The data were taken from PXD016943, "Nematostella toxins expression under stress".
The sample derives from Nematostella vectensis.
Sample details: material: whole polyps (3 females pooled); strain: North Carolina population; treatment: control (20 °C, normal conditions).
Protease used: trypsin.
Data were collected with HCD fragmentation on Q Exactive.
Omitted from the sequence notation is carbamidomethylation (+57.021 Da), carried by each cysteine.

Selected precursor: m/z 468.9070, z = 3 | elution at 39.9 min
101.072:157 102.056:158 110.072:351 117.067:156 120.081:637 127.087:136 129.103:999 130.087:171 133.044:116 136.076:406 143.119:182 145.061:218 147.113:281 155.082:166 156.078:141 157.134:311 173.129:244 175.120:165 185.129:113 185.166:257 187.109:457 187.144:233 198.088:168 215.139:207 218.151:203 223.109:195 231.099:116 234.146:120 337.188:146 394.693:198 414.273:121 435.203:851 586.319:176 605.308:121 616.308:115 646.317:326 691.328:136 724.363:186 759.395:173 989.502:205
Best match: SGSAITEISSTSHK (strong)
Mods: none
Calculated mass: 1403.6892 Da
Precursor error: +7.1 ppm
Matched intensity: 31%
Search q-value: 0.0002
Protein: von Willebrand factor A domain-containing protein 5A (NEMVEDRAFT_v1g234280, A7RNW3)
Protein positions: 185-198
Taxon: Nematostella vectensis
Measured neutral mass: 1403.699 Da
Residues the ladder does not order: S1-G2, S3-I5, T6-I8, S9-H13
Annotated peaks:
101.072 157 unassigned
102.056 158 imm(E)
110.072 351 imm(H)
117.067 156 a2
120.081 637 unassigned
127.087 136 unassigned
129.103 999 y1-H2O
130.087 171 y1-NH3
133.044 116 unassigned
136.076 406 unassigned
143.119 182 unassigned
145.061 218 b2
147.113 281 y1
155.082 166 unassigned
156.078 141 unassigned
157.134 311 unassigned
173.129 244 unassigned
175.120 165 unassigned
185.129 113 unassigned
185.166 257 unassigned
187.109 457 unassigned
187.144 233 unassigned
198.088 168 unassigned
215.139 207 unassigned
218.151 203 unassigned
223.109 195 unassigned
231.099 116 unassigned
234.146 120 unassigned
337.188 146 unassigned
394.693 198 unassigned
414.273 121 unassigned
435.203 851 unassigned
586.319 176 unassigned
605.308 121 unassigned
616.308 115 unassigned
646.317 326 y6
691.328 136 unassigned
724.363 186 unassigned
759.395 173 b8
989.502 205 y9